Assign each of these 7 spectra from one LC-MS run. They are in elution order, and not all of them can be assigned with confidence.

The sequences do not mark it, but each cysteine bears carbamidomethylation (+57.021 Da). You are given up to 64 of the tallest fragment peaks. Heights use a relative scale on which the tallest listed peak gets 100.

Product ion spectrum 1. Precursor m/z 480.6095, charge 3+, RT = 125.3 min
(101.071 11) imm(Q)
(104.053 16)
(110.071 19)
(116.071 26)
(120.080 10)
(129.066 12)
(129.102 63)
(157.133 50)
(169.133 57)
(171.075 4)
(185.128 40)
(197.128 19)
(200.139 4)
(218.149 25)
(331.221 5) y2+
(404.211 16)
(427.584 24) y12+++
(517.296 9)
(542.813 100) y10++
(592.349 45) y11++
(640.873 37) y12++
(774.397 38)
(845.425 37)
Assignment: ASPVGLLGLQGDRR via the M+1 peak (fairly confident)
Molecular formula: C61H107N21O19
Taxon: Pseudomonas putida
Residues the ladder does not order: A1-S2, G5-D12

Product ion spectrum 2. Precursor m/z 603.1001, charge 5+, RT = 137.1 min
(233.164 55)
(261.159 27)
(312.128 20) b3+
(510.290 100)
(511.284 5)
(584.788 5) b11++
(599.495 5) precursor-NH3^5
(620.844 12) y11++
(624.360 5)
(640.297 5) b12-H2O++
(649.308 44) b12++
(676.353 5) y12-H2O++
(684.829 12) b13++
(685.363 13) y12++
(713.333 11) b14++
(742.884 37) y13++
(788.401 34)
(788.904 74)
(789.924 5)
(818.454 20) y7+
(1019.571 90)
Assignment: SSHLTSIGHFTEAGTDETAHLSLDDLKK via the M+1 peak (fairly confident)
Molecular formula: C129H204N36O47
Taxon: Pseudomonas putida
Residues the ladder does not order: S1-H3, L4-T11, T18-L21, S22-K28

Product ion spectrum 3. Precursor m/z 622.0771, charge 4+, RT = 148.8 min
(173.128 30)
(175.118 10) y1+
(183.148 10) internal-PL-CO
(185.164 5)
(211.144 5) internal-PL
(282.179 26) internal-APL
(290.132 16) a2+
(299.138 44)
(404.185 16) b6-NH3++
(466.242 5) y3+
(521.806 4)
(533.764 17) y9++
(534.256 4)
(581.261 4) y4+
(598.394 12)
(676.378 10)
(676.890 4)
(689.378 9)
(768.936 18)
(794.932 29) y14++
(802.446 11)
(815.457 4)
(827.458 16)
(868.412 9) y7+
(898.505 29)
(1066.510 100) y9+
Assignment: WMLQQHAPLAIKPTSSLDQYR via the M+2 peak (fairly confident)
Molecular formula: C112H175N31O31S
Taxon: Pseudomonas putida
Residues the ladder does not order: W1-A7, P8-K12, P13-T14, S15-L17, Q19-Y20

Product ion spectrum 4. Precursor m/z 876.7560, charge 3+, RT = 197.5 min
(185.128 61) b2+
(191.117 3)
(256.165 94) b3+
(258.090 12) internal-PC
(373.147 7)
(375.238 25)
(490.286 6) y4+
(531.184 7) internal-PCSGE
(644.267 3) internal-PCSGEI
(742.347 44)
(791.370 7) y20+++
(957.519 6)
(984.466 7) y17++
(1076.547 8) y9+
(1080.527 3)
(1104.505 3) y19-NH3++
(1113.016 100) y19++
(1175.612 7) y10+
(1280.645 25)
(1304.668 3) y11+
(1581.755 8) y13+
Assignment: IAAFPCSGEINYEVEDVKDTIEK via the M+1 peak (fairly confident)
Molecular formula: C115H179N27O41S
Taxon: Pseudomonas putida
Residues the ladder does not order: I1-A2, P5-C6, S7-I10, N11-Y12, E15-D19, T20-K23

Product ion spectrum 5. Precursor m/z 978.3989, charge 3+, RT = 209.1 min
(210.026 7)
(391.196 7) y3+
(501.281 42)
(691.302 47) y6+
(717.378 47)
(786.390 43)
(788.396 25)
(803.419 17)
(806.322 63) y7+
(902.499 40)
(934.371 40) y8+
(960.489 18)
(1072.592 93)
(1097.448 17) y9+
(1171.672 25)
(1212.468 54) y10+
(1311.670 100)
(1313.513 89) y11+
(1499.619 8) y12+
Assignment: ESAGEETDELGQWWTDYQDANDSER via the M+2 peak (fairly confident)
Molecular formula: C122H171N33O52
Taxon: Pseudomonas putida
Residues the ladder does not order: E1-W13, A20-D22, S23-R25

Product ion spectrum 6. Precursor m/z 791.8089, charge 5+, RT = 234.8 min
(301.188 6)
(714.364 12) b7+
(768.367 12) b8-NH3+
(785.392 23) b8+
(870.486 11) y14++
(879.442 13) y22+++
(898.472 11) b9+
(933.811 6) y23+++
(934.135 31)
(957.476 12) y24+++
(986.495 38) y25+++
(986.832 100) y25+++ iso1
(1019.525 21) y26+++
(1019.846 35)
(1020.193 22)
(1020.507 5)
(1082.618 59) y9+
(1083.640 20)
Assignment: LMNAANVAIVSAYNDMLSAHQPYLHFPEQIKQALR via the M+1 peak (fairly confident)
Molecular formula: C177H277N49O50S2
Taxon: Pseudomonas putida
Residues the ladder does not order: L1-V7, N14-Q21, P22-F26, P27-R35

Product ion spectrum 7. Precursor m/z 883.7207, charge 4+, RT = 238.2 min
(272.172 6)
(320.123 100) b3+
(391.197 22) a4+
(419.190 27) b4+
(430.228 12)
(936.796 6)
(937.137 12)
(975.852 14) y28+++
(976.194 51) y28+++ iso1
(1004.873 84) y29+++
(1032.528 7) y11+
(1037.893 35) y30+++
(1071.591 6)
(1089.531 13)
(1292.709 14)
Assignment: GFDVVSGGTQN[Deamidated]HLFLLSLIKQEISGKDADAALGK via the M+2 peak (doubtful) or GFDVVSGGTQNHLFLLSLIKQEISGKDADAALGK via the M+3 peak (doubtful) or GFDVVSGGTQNHLFLLSLIKQ[Deamidated]EISGKDADAALGK via the M+2 peak (doubtful) or GFDVVSGGTQ[Deamidated]NHLFLLSLIKQEISGKDADAALGK via the M+2 peak (doubtful)

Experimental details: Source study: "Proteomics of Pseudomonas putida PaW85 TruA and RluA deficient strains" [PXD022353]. The sample originates from Pseudomonas putida KT2440. Conditions of this sample: strain: PaW85 (KT2440 isogenic); material: whole cells; genotype: wild type; medium: M9 glucose + casamino acids; time: mid-log phase. Enzyme used for proteolysis: trypsin. Instrument: LTQ Orbitrap XL.